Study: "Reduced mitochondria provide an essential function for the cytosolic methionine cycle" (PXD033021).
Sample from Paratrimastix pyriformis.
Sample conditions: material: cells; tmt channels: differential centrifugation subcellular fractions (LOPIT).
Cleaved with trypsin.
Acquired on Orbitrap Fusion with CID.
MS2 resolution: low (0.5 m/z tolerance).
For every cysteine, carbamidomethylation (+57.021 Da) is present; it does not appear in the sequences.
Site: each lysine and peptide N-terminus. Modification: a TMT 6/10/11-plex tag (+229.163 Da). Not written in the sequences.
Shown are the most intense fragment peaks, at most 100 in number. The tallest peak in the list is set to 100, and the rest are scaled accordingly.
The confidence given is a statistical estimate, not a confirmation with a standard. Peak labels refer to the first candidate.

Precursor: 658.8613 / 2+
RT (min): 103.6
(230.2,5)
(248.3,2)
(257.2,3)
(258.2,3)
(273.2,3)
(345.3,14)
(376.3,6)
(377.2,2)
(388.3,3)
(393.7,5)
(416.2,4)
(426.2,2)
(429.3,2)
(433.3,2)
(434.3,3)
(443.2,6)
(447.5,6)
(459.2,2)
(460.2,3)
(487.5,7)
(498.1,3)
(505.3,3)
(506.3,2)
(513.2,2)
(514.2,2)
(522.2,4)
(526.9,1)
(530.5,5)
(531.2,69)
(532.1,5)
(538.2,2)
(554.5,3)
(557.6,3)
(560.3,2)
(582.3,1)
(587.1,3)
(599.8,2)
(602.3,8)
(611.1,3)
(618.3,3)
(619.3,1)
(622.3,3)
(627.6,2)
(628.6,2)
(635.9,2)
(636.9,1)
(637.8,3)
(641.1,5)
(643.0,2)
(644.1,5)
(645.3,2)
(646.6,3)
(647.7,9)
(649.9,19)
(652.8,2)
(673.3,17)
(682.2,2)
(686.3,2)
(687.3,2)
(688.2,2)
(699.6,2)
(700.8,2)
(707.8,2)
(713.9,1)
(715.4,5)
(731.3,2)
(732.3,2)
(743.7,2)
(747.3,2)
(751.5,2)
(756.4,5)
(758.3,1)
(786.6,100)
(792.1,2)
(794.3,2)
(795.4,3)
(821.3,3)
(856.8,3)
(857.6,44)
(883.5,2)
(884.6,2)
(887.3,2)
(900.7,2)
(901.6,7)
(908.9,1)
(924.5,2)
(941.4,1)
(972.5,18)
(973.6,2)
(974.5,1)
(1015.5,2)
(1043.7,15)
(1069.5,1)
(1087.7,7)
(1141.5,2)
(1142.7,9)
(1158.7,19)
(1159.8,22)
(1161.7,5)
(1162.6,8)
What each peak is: [(460.2, "y3"), (715.4, "y6"), (786.6, "y7"), (901.6, "y8"), (972.5, "y9"), (345.3, "b1"), (416.2, "b2"), (602.3, "b4"), (673.3, "b5"), (857.6, "b7"), (1043.7, "b8"), (1142.7, "b9"), (257.2, "y2-NH3"), (388.3, "a2"), (531.2, "b3 or y4"), (649.9, "precursor-H2O 2+"), (973.6, "y9 isotope")]
First choice: DADAALAWVR, very high, 99%
Mods: only the fixed ones; Elemental formula: C56[13C]4H94N15[15N]O17; Mass error: -0.5 ppm; Share of listed intensity explained: 56%; Backbone bonds with an ion: 8 of 9; From protein: Serine protease (PAPYR_8003, A0ABQ8UD34); Protein positions: 129-138